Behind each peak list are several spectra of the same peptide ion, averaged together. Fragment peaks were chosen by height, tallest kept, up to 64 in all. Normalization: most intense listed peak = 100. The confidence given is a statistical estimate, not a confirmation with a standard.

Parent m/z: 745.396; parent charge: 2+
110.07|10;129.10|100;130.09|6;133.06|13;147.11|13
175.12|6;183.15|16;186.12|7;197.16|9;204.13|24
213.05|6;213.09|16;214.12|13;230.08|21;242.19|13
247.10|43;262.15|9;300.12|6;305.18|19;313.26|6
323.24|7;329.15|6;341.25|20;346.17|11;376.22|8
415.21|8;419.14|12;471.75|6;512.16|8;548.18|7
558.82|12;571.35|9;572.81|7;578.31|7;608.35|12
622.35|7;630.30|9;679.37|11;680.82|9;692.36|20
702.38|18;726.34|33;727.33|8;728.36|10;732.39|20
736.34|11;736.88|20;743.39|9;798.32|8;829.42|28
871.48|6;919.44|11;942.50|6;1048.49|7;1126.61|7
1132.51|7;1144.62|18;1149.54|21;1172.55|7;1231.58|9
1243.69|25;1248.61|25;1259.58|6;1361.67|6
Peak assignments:
- y2, 247.10
- b12, 1243.69
- y12, 1248.61
- y2-NH3, 230.08
- y11, 1149.54
- b3, 341.25
- precursor-NH3++, 736.88
- b11, 1144.62
- y1, 133.06
- b2, 242.19
- y9, 919.44
- y3, 346.17
- b13++, 679.37
- y12-NH3, 1231.58
- b7, 743.39
- b5, 571.35
- b12++, 622.35
- y10, 1048.49
- y11-NH3, 1132.51
- b3-H2O, 323.24
- b11-H2O, 1126.61
- b11++, 572.81
- a3, 313.26
- b8, 871.48
- y3-NH3, 329.15
Peptide call: KIVTEGDKSSVVNN, 99%
Monoisotopic mass: 1488.7784 Da
Matched intensity: 39%
Source protein: Stationary-phase-induced ribosome-associated protein (sra, P68191)
Position in protein: 22-35
Organism: Escherichia coli
Order taken from the database: K1-I2, G6-D7, S9-V11

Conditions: Derived from Escherichia coli. Fragment ions were generated by HCD.